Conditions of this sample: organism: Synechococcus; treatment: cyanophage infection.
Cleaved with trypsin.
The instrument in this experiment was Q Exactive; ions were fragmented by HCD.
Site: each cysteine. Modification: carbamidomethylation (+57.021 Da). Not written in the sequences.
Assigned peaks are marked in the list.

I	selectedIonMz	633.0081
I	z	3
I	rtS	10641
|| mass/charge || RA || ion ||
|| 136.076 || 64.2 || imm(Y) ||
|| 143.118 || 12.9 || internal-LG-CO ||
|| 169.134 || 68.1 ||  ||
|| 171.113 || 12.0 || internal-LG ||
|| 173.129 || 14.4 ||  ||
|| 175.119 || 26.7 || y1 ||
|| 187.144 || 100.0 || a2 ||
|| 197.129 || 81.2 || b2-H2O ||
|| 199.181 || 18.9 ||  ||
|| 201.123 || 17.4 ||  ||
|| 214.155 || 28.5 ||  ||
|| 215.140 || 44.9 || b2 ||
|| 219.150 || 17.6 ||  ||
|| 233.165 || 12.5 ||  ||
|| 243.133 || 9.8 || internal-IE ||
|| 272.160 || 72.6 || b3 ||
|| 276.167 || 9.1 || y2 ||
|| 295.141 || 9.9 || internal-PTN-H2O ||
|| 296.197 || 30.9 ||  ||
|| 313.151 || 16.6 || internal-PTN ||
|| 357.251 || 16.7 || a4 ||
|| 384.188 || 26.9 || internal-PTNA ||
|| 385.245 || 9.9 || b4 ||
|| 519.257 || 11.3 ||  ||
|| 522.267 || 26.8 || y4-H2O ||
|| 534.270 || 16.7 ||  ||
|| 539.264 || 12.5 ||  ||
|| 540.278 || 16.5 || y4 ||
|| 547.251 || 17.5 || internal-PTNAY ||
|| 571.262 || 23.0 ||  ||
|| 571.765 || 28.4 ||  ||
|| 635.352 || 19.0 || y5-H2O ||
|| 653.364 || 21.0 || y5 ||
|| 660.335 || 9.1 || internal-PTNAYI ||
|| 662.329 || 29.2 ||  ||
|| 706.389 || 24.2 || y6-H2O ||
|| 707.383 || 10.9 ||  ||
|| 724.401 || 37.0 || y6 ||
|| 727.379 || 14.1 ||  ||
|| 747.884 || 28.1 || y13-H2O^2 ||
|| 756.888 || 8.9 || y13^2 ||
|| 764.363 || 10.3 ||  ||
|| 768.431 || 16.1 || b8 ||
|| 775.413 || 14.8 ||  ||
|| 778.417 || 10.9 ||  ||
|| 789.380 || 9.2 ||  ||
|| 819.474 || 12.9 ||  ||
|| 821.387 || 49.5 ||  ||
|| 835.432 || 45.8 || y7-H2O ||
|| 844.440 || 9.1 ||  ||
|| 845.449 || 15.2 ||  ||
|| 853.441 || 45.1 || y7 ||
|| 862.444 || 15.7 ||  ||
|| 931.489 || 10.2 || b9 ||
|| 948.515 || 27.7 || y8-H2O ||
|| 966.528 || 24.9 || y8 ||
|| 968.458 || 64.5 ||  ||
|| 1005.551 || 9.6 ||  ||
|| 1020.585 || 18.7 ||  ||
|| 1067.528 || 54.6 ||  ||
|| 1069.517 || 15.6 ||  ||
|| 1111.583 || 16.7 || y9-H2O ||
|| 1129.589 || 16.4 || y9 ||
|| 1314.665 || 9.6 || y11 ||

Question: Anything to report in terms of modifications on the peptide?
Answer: No, none.

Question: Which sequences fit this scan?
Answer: TLGLPTNAYIEALTYTR [firm]
Probable second peptide in the scan: QQHFFVSCSLQDMLR [z=3] - y4 534.270, y5 662.329, y6 775.413, y7 862.444